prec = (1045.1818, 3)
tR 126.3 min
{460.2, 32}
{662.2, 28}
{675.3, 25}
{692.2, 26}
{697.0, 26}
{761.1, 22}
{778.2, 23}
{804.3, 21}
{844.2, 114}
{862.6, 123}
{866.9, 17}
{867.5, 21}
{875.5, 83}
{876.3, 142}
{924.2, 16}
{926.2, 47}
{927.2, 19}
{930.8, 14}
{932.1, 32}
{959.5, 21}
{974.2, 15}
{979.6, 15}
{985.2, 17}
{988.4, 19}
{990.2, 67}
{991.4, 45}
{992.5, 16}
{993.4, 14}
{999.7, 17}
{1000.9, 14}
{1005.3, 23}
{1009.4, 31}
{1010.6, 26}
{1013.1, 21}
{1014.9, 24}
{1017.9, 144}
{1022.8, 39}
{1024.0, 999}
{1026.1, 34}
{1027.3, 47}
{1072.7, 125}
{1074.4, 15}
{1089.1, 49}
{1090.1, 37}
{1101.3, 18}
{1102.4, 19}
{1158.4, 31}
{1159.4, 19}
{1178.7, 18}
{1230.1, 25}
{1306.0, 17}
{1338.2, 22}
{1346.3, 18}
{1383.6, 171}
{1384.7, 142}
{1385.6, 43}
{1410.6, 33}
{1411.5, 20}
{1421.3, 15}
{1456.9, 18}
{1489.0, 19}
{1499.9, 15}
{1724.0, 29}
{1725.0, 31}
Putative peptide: (+229.16)-DDGNM(+15.99)PDVPSHPQDPQGPSLEWLK(+229.16) (prob. 99%)
Modifications: a TMT 6/10/11-plex tag on the N-terminus, oxidation on M5 and a TMT 6/10/11-plex tag on K24
Molecular formula: C131[13C]8H211N33[15N]2O45S
Monoisotopic mass: 3132.5228 Da
Precursor error: +0.2 ppm
Cleavages seen: 8 of 23
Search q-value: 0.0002
Species: Homo sapiens
Measured neutral mass: 3132.524 Da
Identified fragments: 1383.6 y10; 876.3 b14^2+; 1384.7 y10 isotope; 1072.7 y17^2+; 862.6 y13^2+; 990.2 b7; 991.4 b7 isotope; 1022.8 y16^2+; 1410.6 b11; 460.2 b2; 1725.0 y13 isotope; 1724.0 y13; 692.2 y10^2+; 675.3 y3; 1230.1 b21^2+; 778.2 b5; 761.1 b5-NH3; 804.3 y4; 1411.5 b11 isotope

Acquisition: In terms of species, the sample is from Homo sapiens. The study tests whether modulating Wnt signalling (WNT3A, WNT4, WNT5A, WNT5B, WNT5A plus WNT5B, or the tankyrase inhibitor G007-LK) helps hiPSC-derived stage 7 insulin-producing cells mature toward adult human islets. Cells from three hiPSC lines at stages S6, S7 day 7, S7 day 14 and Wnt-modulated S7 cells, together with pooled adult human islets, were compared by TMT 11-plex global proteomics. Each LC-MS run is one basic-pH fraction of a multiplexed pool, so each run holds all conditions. Recorded for this sample: run type: fraction series; material: hiPSC-derived pancreatic endocrine cells and adult pancreatic islets (mixed in TMT pool); extract: basic pH reversed-phase peptide fraction. Protease used: trypsin. Data were collected with CID fragmentation on Orbitrap Fusion. The fragment scans are low resolution (about ±0.5 m/z).